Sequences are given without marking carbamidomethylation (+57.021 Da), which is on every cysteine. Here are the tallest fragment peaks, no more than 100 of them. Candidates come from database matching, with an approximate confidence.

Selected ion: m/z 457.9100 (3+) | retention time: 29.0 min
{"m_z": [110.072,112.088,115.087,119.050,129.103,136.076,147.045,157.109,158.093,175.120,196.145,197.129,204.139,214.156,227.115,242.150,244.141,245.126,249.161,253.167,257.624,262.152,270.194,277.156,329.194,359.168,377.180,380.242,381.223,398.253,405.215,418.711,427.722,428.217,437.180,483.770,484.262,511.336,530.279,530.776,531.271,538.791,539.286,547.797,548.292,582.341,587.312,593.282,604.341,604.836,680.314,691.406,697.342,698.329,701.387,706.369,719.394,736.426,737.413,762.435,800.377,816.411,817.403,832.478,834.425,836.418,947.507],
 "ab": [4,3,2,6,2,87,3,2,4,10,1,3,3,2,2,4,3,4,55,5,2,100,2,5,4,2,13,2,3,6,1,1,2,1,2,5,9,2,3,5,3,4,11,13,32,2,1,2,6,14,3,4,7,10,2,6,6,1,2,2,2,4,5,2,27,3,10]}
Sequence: YLQIRPSHN(deam)SR (confidence 0.99)
Modifications: deamidation on N9 | Monoisotopic mass: 1370.7055 Da | Precursor mass error: +1.9 ppm | Matched intensity: 72% | Cleavages seen: 9 of 10 | Measured neutral mass: 1370.708 Da | Stretches of unproven order: P6-S7
Peak labels: immonium H (110.072); immonium R-NH3 (112.088); immonium Y (136.076); y1-H2O (157.109); y1-NH3 (158.093); y1 (175.120); int. LQ-CO (214.156); int. LQ (242.150); y2-H2O (244.141); y2-NH3 (245.126); a2 (249.161); y4++ (257.624); y2 (262.152); int. IR (270.194); b2 (277.156); b5-NH3++ (329.194); y3-H2O (359.168); y3 (377.180); int. QIR (398.253); b3 (405.215); y7-H2O++ (418.711); y7++ (427.722); int. PSHN(deam) (437.180); y8++ (484.262); int. LQIR (511.336); y9-H2O++ (539.286); y9++ (548.292); y10++ (604.836); y6-H2O (680.314); y6 (698.329); y7-H2O (836.418)

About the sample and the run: Organism of origin: Homo sapiens. The peptide ions were fragmented by HCD.